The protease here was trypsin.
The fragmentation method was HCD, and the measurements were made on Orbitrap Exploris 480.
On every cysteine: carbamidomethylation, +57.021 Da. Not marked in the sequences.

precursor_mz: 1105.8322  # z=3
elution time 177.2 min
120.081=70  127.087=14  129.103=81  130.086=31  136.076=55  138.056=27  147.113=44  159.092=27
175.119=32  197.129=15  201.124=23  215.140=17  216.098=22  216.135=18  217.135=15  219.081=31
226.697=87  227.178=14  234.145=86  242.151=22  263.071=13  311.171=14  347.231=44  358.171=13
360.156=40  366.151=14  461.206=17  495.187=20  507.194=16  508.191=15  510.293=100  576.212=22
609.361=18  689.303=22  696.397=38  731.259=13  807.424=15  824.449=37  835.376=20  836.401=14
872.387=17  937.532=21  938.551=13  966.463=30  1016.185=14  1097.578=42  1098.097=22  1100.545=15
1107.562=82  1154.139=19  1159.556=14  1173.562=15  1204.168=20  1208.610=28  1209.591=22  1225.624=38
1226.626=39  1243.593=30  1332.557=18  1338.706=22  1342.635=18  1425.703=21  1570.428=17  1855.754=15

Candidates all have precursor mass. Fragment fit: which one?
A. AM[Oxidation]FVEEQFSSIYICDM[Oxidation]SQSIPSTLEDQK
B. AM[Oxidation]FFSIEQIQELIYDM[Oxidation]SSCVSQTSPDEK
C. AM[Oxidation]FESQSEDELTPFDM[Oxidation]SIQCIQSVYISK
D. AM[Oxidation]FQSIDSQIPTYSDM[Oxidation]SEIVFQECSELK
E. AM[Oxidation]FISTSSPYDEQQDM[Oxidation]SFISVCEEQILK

C
Matches among the b and y ions: 3 for A, 3 for B, 15 for C, 3 for D and 3 for E.

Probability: 99%
Identified fragments:
147.113  y1+
234.145  y2+
347.231  y3+
510.293  y4+
609.361  y5+
696.397  y6+
824.449  y7+
937.532  y8+
1097.578  y9+
1225.624  y10+
1338.706  y11+
966.463  y16++
219.081  b2+
366.151  b3+
495.187  b4+
129.103  y1-H2O+
130.086  y1-NH3+
216.135  y2-H2O+
807.424  y7-NH3+
1208.610  y10-NH3+
197.129  int LT-H2O
201.124  int SI
215.140  int LT
216.098  int SQ
242.151  int IQ
263.071  int DM[Oxidation]
360.156  int PFD
461.206  int TPFD
507.194  int PFDM[Oxidation]
120.081  imm F
136.076  imm Y
1226.626  y10+ isotope